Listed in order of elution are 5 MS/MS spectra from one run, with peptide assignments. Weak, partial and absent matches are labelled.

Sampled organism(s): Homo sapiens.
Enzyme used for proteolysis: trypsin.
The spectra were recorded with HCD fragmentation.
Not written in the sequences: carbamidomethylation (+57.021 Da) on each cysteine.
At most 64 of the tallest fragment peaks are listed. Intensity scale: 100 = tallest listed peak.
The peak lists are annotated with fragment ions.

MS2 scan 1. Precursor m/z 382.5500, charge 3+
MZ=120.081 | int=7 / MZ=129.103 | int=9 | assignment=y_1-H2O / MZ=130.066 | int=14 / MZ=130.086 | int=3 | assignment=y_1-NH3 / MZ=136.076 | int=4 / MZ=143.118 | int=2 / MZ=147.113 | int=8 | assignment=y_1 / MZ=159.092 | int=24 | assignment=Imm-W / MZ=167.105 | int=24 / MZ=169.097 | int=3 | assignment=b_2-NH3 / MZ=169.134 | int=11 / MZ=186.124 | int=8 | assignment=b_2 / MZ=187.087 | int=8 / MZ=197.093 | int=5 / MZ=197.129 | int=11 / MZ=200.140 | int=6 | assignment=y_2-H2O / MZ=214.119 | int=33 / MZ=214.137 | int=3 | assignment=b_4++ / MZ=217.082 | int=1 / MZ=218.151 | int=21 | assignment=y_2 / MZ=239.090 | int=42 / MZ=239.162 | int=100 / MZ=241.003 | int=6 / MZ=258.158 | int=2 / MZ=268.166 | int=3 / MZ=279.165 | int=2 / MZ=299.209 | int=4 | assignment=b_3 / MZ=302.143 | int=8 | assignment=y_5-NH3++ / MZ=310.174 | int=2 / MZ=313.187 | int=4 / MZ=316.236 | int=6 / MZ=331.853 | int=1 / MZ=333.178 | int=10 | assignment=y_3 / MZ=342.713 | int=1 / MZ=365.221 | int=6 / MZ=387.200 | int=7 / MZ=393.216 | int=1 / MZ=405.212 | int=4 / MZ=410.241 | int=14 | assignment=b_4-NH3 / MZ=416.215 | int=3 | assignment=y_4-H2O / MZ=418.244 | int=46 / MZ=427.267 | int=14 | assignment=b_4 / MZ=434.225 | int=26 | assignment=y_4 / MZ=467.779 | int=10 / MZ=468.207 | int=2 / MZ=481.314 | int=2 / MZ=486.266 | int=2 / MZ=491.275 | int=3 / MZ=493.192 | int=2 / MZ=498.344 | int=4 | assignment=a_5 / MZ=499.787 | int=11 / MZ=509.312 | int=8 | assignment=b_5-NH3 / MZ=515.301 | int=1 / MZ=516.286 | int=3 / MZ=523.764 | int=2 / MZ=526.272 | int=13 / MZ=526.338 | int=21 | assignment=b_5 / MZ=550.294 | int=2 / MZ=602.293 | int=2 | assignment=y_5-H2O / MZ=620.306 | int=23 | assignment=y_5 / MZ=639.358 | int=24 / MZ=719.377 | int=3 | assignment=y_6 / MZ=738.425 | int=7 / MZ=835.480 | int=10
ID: KGIQVWTN(+0.98)AK
Est. probability: 0.99

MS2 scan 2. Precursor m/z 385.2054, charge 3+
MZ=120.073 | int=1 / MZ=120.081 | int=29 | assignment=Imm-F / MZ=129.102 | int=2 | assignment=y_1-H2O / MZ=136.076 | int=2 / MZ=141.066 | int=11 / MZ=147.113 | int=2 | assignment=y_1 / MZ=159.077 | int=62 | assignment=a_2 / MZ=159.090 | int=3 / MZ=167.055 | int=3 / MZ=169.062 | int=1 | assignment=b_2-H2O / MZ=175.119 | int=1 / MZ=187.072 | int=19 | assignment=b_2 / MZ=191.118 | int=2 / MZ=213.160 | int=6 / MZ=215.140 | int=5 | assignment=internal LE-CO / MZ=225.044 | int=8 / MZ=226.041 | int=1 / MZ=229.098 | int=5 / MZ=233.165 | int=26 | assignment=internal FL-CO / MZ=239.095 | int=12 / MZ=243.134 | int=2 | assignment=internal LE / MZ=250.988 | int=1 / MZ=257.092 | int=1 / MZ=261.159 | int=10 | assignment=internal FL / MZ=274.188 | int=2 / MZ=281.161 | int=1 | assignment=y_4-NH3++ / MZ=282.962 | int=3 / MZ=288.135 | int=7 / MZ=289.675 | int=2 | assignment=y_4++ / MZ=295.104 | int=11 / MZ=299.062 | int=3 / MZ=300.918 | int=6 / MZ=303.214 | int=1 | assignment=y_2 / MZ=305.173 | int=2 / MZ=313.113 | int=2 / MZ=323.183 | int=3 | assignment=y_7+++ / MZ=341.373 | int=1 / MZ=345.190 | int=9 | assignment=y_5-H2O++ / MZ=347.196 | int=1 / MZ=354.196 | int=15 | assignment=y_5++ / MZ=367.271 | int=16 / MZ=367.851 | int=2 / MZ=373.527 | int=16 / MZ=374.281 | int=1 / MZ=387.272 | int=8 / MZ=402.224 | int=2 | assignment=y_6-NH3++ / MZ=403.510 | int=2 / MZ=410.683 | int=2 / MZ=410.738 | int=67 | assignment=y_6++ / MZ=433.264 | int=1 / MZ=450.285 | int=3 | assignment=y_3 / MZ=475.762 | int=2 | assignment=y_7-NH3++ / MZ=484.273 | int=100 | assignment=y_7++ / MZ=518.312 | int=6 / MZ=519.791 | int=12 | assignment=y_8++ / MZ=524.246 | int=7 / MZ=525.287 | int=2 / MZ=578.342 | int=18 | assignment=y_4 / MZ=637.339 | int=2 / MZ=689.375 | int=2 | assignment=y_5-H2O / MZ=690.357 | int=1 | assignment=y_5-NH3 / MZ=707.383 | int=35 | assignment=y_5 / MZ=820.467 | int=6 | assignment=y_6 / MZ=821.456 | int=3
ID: DAFLEQFRK
Est. probability: 0.99

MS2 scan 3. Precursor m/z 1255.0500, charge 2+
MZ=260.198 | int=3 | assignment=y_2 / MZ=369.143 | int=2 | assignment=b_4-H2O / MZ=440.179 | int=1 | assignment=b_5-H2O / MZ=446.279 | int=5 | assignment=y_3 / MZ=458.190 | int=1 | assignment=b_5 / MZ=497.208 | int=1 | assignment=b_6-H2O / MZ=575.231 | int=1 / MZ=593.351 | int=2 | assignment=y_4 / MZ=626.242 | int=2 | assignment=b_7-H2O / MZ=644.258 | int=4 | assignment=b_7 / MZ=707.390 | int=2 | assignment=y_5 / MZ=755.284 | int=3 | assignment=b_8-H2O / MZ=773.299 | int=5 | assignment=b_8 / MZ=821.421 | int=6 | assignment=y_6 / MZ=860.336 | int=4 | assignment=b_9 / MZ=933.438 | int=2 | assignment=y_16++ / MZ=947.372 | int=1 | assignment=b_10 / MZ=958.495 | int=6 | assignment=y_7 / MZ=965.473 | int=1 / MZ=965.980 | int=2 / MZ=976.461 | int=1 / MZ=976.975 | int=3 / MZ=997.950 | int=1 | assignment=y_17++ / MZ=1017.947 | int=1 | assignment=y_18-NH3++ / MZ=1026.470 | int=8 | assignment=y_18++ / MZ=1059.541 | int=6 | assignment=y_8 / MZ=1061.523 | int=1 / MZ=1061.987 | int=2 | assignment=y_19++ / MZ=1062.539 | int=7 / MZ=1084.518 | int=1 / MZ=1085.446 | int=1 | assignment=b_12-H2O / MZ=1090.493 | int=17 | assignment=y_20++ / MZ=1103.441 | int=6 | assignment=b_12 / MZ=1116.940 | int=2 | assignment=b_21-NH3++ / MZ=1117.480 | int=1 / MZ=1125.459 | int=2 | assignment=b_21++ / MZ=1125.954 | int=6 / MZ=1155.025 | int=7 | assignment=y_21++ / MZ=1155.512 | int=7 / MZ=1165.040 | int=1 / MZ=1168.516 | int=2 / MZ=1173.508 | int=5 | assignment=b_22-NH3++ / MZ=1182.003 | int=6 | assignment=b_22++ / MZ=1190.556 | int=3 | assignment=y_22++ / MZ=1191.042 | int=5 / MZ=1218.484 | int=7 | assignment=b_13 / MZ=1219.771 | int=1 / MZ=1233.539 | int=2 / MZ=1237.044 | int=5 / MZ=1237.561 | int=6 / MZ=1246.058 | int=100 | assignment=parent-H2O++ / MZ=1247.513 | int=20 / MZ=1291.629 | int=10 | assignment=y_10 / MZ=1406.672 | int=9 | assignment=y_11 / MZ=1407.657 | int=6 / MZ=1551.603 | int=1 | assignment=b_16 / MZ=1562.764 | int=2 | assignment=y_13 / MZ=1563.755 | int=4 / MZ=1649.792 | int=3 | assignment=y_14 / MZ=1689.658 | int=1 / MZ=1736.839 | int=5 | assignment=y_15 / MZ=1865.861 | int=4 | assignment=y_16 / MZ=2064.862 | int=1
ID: EAEGAGEESSGVDTMTHNNFWLK
Est. probability: 0.99

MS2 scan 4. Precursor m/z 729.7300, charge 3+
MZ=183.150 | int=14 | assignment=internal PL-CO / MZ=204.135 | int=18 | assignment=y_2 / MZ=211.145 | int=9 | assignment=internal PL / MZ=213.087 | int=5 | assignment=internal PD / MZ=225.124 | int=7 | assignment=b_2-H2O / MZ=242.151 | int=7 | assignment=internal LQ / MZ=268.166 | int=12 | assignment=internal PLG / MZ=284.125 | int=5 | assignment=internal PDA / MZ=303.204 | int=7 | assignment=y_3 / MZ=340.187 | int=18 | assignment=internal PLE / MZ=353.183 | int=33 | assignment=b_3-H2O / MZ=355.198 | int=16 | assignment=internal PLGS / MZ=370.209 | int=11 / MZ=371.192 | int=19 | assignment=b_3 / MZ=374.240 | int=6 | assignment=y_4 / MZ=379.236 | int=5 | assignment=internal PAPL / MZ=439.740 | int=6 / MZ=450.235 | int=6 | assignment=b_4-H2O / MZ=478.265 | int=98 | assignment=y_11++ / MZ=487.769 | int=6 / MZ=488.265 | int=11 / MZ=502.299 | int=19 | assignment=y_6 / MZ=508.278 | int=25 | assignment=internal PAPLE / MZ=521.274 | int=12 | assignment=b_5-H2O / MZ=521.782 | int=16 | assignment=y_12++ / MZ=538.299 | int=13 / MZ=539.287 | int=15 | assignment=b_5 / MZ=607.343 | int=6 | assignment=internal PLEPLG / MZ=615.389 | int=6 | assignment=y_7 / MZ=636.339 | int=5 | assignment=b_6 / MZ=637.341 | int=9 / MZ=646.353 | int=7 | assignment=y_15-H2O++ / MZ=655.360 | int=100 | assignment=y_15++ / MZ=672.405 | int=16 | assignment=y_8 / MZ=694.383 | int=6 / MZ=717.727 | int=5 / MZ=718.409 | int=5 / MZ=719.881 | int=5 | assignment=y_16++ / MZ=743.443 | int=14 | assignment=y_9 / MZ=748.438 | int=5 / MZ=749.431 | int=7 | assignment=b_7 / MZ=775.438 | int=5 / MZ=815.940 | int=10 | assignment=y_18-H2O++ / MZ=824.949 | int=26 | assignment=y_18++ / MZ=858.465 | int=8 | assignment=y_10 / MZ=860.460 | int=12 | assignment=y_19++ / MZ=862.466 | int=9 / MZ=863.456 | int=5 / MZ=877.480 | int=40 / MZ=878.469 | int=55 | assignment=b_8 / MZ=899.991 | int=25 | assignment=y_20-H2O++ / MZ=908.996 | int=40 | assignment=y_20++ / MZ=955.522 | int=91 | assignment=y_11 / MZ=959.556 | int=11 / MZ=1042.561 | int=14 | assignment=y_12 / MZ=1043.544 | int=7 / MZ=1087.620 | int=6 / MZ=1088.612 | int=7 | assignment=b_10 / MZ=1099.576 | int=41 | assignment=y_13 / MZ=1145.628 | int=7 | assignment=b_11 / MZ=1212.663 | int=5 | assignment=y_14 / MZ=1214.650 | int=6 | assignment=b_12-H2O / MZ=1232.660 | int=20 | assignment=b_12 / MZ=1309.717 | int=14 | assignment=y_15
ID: Q(+0.98)LQPAPLEPLGSPDAGLGAAVGK
Est. probability: 0.60
Alternative assignments: QLQ(+0.98)PAPLEPLGSPDAGLGAAVGK, 0.30; QLQPAPLEPLGSPDAGLGAAVGK picked at isotope +1, 0.10

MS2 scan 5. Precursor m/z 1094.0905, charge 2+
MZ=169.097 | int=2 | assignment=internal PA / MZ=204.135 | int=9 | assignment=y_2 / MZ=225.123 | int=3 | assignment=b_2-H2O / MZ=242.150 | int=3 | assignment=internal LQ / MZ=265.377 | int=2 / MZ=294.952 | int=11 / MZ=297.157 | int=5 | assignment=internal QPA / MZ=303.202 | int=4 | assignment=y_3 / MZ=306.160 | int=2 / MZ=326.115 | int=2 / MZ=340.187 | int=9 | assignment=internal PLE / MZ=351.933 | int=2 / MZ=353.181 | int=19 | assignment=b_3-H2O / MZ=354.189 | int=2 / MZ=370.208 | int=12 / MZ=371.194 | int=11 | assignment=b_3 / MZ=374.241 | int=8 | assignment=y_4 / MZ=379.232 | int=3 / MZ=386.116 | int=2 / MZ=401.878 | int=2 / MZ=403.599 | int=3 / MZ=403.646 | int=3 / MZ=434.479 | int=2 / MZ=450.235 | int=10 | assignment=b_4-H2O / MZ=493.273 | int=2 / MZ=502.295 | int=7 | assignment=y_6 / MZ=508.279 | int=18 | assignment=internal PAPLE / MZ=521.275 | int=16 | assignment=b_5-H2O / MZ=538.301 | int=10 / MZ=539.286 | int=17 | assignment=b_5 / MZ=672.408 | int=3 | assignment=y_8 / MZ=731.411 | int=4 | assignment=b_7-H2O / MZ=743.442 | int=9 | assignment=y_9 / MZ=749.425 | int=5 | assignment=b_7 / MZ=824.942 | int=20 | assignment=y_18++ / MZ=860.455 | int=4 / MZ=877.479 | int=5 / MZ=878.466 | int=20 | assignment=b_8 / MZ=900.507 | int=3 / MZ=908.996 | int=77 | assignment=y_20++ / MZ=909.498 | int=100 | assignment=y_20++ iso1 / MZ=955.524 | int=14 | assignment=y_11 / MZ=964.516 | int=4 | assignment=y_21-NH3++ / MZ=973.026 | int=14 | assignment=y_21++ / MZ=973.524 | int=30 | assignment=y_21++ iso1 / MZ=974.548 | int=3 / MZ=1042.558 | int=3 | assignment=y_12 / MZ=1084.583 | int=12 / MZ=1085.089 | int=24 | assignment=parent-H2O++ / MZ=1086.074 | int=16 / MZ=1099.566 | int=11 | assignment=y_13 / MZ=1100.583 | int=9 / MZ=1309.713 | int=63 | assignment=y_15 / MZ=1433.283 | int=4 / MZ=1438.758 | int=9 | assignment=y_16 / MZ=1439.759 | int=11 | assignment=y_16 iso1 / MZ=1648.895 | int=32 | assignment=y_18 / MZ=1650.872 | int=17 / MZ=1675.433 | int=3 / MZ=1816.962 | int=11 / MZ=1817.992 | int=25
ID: Q(+0.98)LQPAPLEPLGSPDAGLGAAVGK
Est. probability: 0.75
Alternative assignments: QLQ(+0.98)PAPLEPLGSPDAGLGAAVGK, 0.15
Same sequence; the site is what is uncertain.